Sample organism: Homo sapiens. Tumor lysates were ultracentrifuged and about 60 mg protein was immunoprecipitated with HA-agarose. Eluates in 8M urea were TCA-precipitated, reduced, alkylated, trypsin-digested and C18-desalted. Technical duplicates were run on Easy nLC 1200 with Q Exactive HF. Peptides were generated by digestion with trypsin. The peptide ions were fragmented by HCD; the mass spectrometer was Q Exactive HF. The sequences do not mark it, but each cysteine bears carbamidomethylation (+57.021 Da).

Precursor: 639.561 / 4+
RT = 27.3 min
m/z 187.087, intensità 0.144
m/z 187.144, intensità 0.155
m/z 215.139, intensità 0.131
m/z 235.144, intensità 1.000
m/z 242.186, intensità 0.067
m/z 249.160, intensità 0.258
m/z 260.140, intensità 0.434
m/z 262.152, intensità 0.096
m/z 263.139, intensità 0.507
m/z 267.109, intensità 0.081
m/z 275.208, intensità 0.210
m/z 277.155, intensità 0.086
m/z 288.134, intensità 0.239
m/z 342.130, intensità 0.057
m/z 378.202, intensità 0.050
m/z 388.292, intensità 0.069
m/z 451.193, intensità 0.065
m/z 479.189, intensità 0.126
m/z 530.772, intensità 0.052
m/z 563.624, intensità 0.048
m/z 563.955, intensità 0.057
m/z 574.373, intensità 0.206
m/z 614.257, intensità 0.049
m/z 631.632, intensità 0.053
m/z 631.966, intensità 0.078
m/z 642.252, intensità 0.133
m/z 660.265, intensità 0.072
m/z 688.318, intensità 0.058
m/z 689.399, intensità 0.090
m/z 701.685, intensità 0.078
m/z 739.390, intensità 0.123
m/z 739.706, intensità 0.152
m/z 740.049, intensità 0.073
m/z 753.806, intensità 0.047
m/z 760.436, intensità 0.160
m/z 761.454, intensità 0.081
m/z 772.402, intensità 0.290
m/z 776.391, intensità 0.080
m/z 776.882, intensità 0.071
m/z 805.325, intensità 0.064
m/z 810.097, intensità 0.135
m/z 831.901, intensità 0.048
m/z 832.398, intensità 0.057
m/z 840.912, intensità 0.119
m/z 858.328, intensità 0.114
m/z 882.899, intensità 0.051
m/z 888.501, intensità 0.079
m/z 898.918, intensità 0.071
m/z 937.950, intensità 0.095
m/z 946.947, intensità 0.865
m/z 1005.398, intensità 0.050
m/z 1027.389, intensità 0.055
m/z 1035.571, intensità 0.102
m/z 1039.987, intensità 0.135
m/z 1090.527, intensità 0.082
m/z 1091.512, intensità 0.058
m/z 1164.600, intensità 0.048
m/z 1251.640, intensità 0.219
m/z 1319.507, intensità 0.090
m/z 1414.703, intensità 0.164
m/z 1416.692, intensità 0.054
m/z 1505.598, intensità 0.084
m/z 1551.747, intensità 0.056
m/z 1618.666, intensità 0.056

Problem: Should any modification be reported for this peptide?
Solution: Modifications to report: none.

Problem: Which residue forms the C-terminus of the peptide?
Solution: Lysine [K].

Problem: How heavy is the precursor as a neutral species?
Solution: Evaluating 4 × (m/z − 1.00728) gives 2554.215 Da.

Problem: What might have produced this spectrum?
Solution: VYITWPDEHYSEFQADWLKK, probability 99%

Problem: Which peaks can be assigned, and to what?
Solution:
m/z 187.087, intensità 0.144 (none)
m/z 187.144, intensità 0.155 (int IT-CO)
m/z 215.139, intensità 0.131 (int IT)
m/z 235.144, intensità 1.000 (a2)
m/z 242.186, intensità 0.067 (int LK)
m/z 249.160, intensità 0.258 (int YI-CO)
m/z 260.140, intensità 0.434 (int TW-CO)
m/z 262.152, intensità 0.096 (none)
m/z 263.139, intensità 0.507 (b2)
m/z 267.109, intensità 0.081 (int EH)
m/z 275.208, intensità 0.210 (y2)
m/z 277.155, intensità 0.086 (int YI)
m/z 288.134, intensità 0.239 (int TW)
m/z 342.130, intensità 0.057 (int PDE)
m/z 378.202, intensità 0.050 (int YIT)
m/z 388.292, intensità 0.069 (y3)
m/z 451.193, intensità 0.065 (none)
m/z 479.189, intensità 0.126 (int PDEH)
m/z 530.772, intensità 0.052 (none)
m/z 563.624, intensità 0.048 (none)
m/z 563.955, intensità 0.057 (none)
m/z 574.373, intensità 0.206 (y4)
m/z 614.257, intensità 0.049 (none)
m/z 631.632, intensità 0.053 (y15(3+))
m/z 631.966, intensità 0.078 (y15(3+) M+1)
m/z 642.252, intensità 0.133 (int PDEHY)
m/z 660.265, intensità 0.072 (none)
m/z 688.318, intensità 0.058 (none)
m/z 689.399, intensità 0.090 (y5)
m/z 701.685, intensità 0.078 (none)
m/z 739.390, intensità 0.123 (none)
m/z 739.706, intensità 0.152 (none)
m/z 740.049, intensità 0.073 (none)
m/z 753.806, intensità 0.047 (none)
m/z 760.436, intensità 0.160 (y6)
m/z 761.454, intensità 0.081 (none)
m/z 772.402, intensità 0.290 (none)
m/z 776.391, intensità 0.080 (y12(2+))
m/z 776.882, intensità 0.071 (none)
m/z 805.325, intensità 0.064 (none)
m/z 810.097, intensità 0.135 (none)
m/z 831.901, intensità 0.048 (y13-H2O(2+))
m/z 832.398, intensità 0.057 (y13-NH3(2+))
m/z 840.912, intensità 0.119 (y13(2+))
m/z 858.328, intensità 0.114 (none)
m/z 882.899, intensità 0.051 (none)
m/z 888.501, intensità 0.079 (y7)
m/z 898.918, intensità 0.071 (none)
m/z 937.950, intensità 0.095 (y15-H2O(2+))
m/z 946.947, intensità 0.865 (y15(2+))
m/z 1005.398, intensità 0.050 (none)
m/z 1027.389, intensità 0.055 (none)
m/z 1035.571, intensità 0.102 (y8)
m/z 1039.987, intensità 0.135 (y16(2+))
m/z 1090.527, intensità 0.082 (y17(2+))
m/z 1091.512, intensità 0.058 (none)
m/z 1164.600, intensità 0.048 (y9)
m/z 1251.640, intensità 0.219 (y10)
m/z 1319.507, intensità 0.090 (none)
m/z 1414.703, intensità 0.164 (y11)
m/z 1416.692, intensità 0.054 (none)
m/z 1505.598, intensità 0.084 (none)
m/z 1551.747, intensità 0.056 (y12)
m/z 1618.666, intensità 0.056 (none)

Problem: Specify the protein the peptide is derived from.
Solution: Gamma-butyrobetaine dioxygenase (BBOX1, O75936), residues 74 to 93.

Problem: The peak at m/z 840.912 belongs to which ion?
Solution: The ion y13(2+) gives the peak at m/z 840.912; it corresponds to the last 13 residues (EHYSEFQADWLKK), charge 2+.

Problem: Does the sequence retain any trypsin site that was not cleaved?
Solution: Yes, 1; the enzyme did not cut after K19.